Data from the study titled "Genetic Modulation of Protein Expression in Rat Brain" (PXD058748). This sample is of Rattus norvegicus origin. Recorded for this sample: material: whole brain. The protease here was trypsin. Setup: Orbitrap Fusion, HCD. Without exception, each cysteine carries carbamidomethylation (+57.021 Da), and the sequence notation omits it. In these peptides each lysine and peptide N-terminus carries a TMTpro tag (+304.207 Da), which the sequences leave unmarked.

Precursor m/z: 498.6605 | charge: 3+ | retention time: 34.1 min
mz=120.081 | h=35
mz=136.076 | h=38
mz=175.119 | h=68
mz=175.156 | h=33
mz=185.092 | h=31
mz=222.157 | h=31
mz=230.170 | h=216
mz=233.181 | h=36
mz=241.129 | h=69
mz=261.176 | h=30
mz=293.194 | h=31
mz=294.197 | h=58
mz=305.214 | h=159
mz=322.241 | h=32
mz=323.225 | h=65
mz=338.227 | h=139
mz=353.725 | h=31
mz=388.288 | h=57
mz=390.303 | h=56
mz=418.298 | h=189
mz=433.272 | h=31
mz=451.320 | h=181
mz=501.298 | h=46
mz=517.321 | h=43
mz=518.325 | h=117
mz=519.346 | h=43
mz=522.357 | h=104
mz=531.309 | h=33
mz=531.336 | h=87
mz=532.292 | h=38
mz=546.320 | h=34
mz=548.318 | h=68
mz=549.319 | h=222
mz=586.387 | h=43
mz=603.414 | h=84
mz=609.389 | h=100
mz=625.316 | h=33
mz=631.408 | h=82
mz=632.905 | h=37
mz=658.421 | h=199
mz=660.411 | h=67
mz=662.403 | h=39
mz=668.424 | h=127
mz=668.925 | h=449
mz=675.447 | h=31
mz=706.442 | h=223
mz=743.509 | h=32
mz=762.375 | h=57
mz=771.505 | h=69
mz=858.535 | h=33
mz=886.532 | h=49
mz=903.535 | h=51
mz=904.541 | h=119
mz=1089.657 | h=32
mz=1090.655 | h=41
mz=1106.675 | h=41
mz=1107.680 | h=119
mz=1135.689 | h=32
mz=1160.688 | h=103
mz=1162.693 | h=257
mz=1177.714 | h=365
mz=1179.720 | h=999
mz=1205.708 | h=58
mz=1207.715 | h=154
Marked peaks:
- 451.320: y1 +K
- 522.357: y2 +A
- 609.389: y3 +S
- 706.442: y4 +P
- 353.725: y4++
- 418.298: b1 +L
- 519.346: b2 +T
- 675.447: b3 +R
- 338.227: b3++
- 658.421: b3-NH3
- 771.505: b4-NH3
- 390.303: a1
- 305.214: whole tag
ID: LTRIPSAK
Conf.: confident, 99%
Modifications: only the fixed ones
Formula: C55[13C]14H122N14[15N]4O17
Mass error: +0.7 ppm
Matched intensity: 23%
Backbone bonds with an ion: 7 of 7
Protein's organism: Rattus norvegicus
Observed mass: 1492.960 Da
Stretches of unproven order: none